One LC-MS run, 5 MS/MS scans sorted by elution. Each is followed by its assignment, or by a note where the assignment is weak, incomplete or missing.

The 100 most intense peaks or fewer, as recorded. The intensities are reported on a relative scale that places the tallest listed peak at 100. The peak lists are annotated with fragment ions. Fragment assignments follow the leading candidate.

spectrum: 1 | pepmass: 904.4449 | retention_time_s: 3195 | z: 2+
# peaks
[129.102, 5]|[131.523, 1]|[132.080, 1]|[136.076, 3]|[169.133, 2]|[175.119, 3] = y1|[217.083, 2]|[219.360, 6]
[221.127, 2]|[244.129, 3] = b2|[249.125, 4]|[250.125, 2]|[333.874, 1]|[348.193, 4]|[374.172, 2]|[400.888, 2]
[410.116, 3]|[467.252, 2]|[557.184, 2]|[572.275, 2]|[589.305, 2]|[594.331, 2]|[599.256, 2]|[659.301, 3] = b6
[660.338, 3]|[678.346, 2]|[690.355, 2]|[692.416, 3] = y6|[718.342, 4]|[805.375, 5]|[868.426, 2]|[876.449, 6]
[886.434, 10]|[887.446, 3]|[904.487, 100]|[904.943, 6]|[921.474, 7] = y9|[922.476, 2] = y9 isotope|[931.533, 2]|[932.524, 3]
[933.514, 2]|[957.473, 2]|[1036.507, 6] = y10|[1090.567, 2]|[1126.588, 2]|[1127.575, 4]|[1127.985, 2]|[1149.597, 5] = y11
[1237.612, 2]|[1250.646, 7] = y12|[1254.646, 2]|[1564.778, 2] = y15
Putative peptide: KDENATLDGGDVLFTGR
Confidence: probable
Formula: C76H122N22O29
Theoretical neutral mass: 1806.8748 Da
Taxon: Homo sapiens
Cleavage: one end was not made by the enzyme
Order not fixed by the main ion series: K1-D2, E3-A5, G9-D11, V12-G16

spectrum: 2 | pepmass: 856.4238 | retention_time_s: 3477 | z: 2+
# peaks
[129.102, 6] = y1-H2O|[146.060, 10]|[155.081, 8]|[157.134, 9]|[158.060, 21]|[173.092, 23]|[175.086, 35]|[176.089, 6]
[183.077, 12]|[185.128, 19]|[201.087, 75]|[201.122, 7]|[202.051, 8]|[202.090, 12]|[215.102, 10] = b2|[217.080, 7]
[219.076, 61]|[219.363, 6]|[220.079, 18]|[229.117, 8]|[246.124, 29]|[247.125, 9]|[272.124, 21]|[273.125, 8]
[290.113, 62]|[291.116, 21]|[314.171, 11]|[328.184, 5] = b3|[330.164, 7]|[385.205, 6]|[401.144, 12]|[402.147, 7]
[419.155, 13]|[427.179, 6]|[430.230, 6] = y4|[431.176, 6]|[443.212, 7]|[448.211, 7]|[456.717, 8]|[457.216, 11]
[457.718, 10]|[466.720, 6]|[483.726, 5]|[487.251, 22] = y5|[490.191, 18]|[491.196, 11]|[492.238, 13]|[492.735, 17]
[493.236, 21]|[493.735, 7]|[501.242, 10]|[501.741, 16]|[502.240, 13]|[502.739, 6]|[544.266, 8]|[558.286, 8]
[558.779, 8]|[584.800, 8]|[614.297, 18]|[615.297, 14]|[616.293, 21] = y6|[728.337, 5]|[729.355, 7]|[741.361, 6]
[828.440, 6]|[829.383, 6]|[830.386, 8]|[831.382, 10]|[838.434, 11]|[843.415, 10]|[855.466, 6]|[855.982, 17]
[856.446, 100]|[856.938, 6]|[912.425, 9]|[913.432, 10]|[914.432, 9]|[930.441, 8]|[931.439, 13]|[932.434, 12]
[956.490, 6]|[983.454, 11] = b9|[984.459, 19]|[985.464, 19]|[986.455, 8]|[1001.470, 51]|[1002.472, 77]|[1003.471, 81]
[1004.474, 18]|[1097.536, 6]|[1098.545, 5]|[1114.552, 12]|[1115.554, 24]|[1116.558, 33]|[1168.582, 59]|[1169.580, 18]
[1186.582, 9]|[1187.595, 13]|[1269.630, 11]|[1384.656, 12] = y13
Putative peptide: VDIE[Carbamidomethyl]APDVSLEGPEGK
Confidence: unlikely
Close rivals: [Carbamidomethyl]-VDIEAPDVSLEGPEGK, unlikely
The fragments leave the site open.

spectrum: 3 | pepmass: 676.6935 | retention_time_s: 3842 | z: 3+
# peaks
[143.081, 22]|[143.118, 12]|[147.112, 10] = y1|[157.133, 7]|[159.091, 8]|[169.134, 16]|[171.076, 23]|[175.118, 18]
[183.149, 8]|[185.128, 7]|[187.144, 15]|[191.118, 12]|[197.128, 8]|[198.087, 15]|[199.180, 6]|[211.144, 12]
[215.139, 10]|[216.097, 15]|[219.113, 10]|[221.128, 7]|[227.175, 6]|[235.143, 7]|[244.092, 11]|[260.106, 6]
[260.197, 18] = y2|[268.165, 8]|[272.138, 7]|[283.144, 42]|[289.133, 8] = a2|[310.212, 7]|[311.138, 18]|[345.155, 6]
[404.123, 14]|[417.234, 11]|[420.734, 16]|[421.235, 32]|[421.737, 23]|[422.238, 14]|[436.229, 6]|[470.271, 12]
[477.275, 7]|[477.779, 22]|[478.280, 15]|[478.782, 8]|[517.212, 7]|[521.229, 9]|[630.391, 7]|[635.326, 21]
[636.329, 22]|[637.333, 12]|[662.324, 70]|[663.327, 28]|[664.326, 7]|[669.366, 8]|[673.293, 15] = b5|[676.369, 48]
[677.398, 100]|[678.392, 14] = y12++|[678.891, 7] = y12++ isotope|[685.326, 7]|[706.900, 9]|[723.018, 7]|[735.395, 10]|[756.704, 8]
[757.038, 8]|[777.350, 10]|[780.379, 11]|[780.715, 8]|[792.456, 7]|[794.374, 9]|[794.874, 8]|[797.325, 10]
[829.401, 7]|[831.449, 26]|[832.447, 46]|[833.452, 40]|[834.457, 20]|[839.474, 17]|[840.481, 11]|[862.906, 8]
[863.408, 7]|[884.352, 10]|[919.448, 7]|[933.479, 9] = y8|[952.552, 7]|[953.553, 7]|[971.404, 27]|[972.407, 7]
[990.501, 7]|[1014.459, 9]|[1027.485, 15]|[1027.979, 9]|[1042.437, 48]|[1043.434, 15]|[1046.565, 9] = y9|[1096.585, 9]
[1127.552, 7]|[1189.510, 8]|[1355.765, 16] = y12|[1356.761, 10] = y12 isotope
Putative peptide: [Carbamidomethyl]-VC[Carbamidomethyl]ENIPIVLC[Carbamidomethyl]GNKVDIK
Confidence: unlikely
Close rivals: VC[Carbamidomethyl]E[Carbamidomethyl]NIPIVLC[Carbamidomethyl]GNKVDIK, unlikely
The fragments leave the site open.

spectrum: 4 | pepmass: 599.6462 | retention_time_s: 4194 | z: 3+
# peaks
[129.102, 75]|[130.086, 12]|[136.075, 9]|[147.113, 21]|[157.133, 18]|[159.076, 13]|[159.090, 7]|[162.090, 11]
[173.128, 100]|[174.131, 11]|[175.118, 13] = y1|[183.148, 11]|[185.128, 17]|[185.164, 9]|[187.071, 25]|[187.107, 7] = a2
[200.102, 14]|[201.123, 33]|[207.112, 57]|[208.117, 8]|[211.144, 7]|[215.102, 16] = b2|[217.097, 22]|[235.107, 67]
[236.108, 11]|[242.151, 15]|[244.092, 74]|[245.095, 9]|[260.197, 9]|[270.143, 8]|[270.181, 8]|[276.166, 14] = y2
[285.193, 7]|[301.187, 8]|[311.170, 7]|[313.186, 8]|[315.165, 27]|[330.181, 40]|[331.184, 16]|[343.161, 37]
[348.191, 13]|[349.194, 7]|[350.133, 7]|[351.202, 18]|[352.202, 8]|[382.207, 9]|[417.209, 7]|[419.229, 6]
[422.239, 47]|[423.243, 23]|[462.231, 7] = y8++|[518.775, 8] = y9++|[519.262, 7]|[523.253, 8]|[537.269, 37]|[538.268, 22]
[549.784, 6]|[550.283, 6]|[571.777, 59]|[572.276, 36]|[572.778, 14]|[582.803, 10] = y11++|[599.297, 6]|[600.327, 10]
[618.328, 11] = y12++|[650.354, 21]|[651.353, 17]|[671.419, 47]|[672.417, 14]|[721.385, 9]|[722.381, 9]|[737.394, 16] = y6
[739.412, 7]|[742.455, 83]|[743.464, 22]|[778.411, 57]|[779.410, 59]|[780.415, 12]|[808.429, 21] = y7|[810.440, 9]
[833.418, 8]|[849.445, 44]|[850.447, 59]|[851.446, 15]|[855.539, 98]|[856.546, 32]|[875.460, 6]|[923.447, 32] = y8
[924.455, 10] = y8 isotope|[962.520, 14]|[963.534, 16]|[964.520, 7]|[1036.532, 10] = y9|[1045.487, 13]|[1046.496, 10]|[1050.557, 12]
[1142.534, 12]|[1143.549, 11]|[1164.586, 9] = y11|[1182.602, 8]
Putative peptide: VDFSLAGALN[Deamidated]AGFKETR
Confidence: probable
Formula: C80H125N21O26
Theoretical neutral mass: 1795.9105 Da
Taxon: Homo sapiens
Order not fixed by the main ion series: V1-D2, F3-L5, G7-A8, G12-E15

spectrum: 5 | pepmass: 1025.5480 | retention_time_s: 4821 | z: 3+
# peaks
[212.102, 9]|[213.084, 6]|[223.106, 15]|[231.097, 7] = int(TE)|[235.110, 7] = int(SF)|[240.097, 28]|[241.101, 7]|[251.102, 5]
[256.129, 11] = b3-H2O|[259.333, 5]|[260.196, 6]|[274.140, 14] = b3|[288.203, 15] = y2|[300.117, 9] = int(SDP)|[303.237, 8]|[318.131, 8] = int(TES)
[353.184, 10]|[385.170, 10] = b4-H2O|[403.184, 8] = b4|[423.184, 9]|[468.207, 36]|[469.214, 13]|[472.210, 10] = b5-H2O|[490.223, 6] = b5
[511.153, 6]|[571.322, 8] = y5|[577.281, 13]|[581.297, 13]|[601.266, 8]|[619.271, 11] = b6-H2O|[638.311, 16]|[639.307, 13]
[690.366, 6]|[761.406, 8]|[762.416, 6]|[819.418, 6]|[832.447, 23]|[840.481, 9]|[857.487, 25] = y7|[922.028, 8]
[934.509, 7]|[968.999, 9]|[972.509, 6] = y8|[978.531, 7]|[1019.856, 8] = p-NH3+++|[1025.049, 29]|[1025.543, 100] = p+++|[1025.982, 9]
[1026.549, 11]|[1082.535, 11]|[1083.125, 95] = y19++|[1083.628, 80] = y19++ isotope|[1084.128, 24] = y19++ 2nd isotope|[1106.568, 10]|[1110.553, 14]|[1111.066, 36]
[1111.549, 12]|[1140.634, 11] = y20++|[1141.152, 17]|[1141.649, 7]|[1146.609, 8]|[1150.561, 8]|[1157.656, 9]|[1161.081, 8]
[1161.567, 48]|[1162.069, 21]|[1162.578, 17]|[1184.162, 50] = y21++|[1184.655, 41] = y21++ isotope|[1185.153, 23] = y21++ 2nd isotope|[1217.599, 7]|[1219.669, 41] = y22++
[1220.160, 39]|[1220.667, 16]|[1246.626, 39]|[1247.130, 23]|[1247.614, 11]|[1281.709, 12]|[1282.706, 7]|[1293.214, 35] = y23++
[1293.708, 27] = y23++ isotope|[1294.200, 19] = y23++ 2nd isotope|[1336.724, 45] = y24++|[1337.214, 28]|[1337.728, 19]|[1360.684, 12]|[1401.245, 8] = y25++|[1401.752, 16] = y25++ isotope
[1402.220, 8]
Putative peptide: TATESFASDPILYRPVAVALDTK[Carbamidomethyl]GPEIR
Confidence: unlikely
Close rivals: TATESFASDPILYRPVAVALDTKGPE[Carbamidomethyl]IR, unlikely
The fragments leave the site open.

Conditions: Organism of origin: Homo sapiens. Sample details: material: medulla oblongata; clinical group: normal. Peptides were generated by digestion with trypsin. Acquisition: HCD on Q Exactive HF.